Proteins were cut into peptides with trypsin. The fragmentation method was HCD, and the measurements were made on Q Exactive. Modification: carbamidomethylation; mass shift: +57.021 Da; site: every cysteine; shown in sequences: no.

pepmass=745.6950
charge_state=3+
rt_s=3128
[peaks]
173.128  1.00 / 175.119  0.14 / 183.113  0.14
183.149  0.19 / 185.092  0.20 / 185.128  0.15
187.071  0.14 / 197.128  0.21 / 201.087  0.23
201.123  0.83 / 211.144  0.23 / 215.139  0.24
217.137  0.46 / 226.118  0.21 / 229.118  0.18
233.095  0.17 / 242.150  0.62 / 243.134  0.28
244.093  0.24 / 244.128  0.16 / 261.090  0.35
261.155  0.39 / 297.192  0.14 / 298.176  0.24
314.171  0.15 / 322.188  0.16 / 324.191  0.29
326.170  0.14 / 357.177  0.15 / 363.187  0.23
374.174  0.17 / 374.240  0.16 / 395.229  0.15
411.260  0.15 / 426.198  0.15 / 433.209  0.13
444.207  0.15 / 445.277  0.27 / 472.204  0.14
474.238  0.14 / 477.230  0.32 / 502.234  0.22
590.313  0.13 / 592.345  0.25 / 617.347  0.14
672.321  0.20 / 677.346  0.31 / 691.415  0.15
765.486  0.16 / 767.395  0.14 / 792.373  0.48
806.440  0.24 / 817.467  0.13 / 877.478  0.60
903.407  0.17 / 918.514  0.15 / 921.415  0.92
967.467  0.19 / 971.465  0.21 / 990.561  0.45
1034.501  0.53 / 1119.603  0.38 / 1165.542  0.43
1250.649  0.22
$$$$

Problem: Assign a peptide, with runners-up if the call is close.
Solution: SLAGDIDLEGVMIEDSLNSEK
Match probability: 99%

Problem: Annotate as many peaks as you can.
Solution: 173.128 a2+; 183.113 b2-H2O+; 201.123 b2+; 242.150 internal LAG; 244.093 internal AGD; 357.177 internal LAGD; 363.187 y3+; 374.174 internal MIE; 426.198 b5-H2O+; 444.207 b5+; 477.230 y4+; 590.313 y5+; 672.321 b7+; 677.346 y6+; 767.395 b8-H2O+; 792.373 y7+; 903.407 y8-H2O+; 921.415 y8+; 971.465 b10+; 1034.501 y9+; 1165.542 y10+

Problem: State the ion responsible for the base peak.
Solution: The peak at m/z 173.128 is a2+: the first 2 residues (SL), charge 1+, minus CO.